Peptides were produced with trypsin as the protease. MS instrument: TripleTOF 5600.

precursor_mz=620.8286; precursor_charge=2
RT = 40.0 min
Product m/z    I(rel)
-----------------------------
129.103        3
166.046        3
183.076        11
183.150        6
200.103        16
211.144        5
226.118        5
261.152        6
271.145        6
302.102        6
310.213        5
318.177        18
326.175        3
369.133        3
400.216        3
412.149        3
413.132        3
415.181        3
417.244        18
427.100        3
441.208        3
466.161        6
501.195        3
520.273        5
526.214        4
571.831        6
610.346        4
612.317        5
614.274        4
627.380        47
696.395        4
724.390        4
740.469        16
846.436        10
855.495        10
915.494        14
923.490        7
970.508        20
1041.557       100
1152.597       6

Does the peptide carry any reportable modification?
None.

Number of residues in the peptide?
Length: 12 residues.

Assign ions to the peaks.
261.152 y2
318.177 y3
417.244 y4
627.380 y6
740.469 y7
855.495 y8
970.508 y9
1041.557 y10
200.103 b2
271.145 b3
501.195 b5
614.274 b6
923.490 b9
129.103 y1-H2O
400.216 y4-NH3
610.346 y6-NH3
1152.597 y11-NH3
183.076 b2-NH3
369.133 b4-NH3
612.317 precursor-NH3++
183.150 LP-CO internal
211.144 LP internal
310.213 PLV internal
415.181 ADDL internal

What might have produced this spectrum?
#1 AQADDLPLVGNK [0.99]

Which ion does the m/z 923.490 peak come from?
m/z 923.490 is identified as b9, representing the first 9 residues (AQADDLPLV), charge 1+.

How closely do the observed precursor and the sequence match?
Since the calculated m/z is 620.8302, the error works out to -2.6 ppm.

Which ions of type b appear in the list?
b2, b3, b5, b6 and b9.